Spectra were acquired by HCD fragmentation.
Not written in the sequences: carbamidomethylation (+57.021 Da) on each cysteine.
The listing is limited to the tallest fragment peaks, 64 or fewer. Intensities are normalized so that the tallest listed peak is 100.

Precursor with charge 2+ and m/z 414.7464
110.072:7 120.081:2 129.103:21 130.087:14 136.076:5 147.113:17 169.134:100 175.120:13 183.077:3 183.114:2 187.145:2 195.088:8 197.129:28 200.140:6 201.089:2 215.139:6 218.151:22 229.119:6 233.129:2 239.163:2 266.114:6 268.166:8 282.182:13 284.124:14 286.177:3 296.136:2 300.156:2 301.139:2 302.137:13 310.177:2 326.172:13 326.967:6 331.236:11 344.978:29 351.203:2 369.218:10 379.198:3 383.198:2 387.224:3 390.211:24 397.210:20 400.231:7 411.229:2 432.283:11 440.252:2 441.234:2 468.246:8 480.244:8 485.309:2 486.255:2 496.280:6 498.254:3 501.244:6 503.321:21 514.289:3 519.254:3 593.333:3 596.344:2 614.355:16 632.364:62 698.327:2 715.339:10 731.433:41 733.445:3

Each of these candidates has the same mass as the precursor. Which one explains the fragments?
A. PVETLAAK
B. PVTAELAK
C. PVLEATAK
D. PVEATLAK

Final answer: D, PVEATLAK. Series b and y, matched ions: 7 for A, 8 for B, 5 for C and 11 for D.

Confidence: 99%
Identified fragments: 169.134: a2, 632.364: y6, 731.433: y7, 197.129: b2, 218.151: y2, 503.321: y5, 129.103: y1-H2O, 397.210: b4, 147.113: y1, 614.355: y6-H2O, 284.124: int(EAT-H2O), 130.087: y1-NH3, 326.172: b3, 302.137: int(EAT), 432.283: y4, 331.236: y3, 369.218: a4, 268.166: int(ATL-H2O), 480.244: b5-H2O, 200.140: y2-H2O, 215.139: int(TL), 229.119: int(VE), 593.333: b6-H2O, 286.177: int(ATL), 183.077: int(EA-H2O), 379.198: b4-H2O, 498.254: b5, 187.145: int(TL-CO), 300.156: int(VEA), 485.309: y5-H2O, 201.089: int(EA)